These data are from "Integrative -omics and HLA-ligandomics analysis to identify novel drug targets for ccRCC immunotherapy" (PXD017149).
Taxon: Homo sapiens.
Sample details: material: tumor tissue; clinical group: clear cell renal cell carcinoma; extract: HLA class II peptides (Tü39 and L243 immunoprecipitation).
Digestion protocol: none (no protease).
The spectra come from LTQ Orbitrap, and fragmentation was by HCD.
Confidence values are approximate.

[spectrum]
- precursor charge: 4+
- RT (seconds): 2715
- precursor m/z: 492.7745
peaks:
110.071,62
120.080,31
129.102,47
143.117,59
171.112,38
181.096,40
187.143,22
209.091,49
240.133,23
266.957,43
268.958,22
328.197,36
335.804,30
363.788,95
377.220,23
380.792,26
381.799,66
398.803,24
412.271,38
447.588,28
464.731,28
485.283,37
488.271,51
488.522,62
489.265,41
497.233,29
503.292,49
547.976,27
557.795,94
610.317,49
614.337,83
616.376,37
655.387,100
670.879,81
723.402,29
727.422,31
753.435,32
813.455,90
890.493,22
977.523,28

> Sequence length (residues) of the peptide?
Residue count: 17.

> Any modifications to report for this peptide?
No reportable modification.

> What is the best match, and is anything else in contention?
  QPTSTIILHSHHLQISR, very strong, 99%

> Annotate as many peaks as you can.
* 110.071 = Imm-H
* 209.091 = b2-NH3
* 377.220 = y6++
* 447.588 = y11+++
* 485.283 = y12+++
* 488.271 = precursor-H2O++++
* 488.522 = precursor-NH3++++
* 489.265 = y8++
* 497.233 = b5-H2O
* 503.292 = y4
* 547.976 = y14+++
* 557.795 = y9++
* 610.317 = b6-H2O
* 614.337 = y10++
* 616.376 = y5
* 670.879 = y11++
* 723.402 = b7-H2O
* 727.422 = y12++
* 753.435 = y6
* 890.493 = y7
* 977.523 = y8

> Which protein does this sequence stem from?
Endoplasmic reticulum aminopeptidase 1 (ERAP1, Q9NZ08), residues 88 to 104.

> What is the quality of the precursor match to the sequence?
The theoretical m/z is 492.7748, which gives an error of -0.6 ppm.

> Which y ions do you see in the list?
y4, y5, y6, y7, y8, y9, y10, y11, y12 and y14.

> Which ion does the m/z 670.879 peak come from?
The ion y11++ gives the peak at m/z 670.879; it corresponds to the last 11 residues (ILHSHHLQISR), charge 2+.